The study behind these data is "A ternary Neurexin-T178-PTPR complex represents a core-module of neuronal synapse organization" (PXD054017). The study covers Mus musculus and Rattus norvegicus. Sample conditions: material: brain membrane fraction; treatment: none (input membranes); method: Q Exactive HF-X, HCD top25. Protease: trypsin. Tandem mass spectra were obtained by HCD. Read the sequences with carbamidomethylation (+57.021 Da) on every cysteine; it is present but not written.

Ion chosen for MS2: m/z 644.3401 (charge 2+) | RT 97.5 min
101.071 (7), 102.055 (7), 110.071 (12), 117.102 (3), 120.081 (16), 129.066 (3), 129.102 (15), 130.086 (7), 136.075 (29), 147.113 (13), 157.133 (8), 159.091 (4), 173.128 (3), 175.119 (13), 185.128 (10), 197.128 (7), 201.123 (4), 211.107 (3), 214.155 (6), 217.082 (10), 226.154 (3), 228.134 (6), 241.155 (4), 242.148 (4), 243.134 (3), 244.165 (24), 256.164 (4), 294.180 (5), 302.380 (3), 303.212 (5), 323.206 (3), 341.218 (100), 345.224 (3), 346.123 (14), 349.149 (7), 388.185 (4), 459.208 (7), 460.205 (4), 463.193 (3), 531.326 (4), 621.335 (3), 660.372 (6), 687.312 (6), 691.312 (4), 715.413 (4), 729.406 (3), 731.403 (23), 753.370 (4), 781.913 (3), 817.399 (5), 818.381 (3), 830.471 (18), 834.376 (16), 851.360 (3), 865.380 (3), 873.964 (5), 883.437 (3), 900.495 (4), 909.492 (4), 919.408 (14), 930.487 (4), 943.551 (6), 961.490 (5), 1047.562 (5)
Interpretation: (-17.03)-QIYGQNFIPPK
Est. probability: 99%
Mods: cyclisation to pyroglutamate on the N-terminus | Monoisotopic mass: 1286.6659 Da | Share of listed intensity explained: 49% | Bond coverage: 7 of 10 | Neutral mass: 1286.666 Da | Residues the ladder does not order: Q1-Y3, G4-Q5
Matched peaks:
101.071 7 imm. Q
102.055 7 none
110.071 12 none
117.102 3 none
120.081 16 imm. F
129.066 3 none
129.102 15 y1-H2O
130.086 7 y1-NH3
136.075 29 imm. Y
147.113 13 y1
157.133 8 none
159.091 4 none
173.128 3 none
175.119 13 none
185.128 10 none
197.128 7 a2
201.123 4 none
211.107 3 none
214.155 6 none
217.082 10 none
226.154 3 y2-H2O
228.134 6 none
241.155 4 none
242.148 4 none
243.134 3 none
244.165 24 y2
256.164 4 none
294.180 5 none
302.380 3 none
303.212 5 none
323.206 3 y3-H2O
341.218 100 y3
345.224 3 none
346.123 14 none
349.149 7 internal YGQ
388.185 4 b3
459.208 7 none
460.205 4 none
463.193 3 internal YGQN
531.326 4 none
621.335 3 none
660.372 6 none
687.312 6 b6
691.312 4 none
715.413 4 y6
729.406 3 none
731.403 23 none
753.370 4 none
781.913 3 none
817.399 5 none
818.381 3 none
830.471 18 none
834.376 16 b7
851.360 3 none
865.380 3 none
873.964 5 none
883.437 3 none
900.495 4 y8
909.492 4 none
919.408 14 none
930.487 4 none
943.551 6 none
961.490 5 none
1047.562 5 none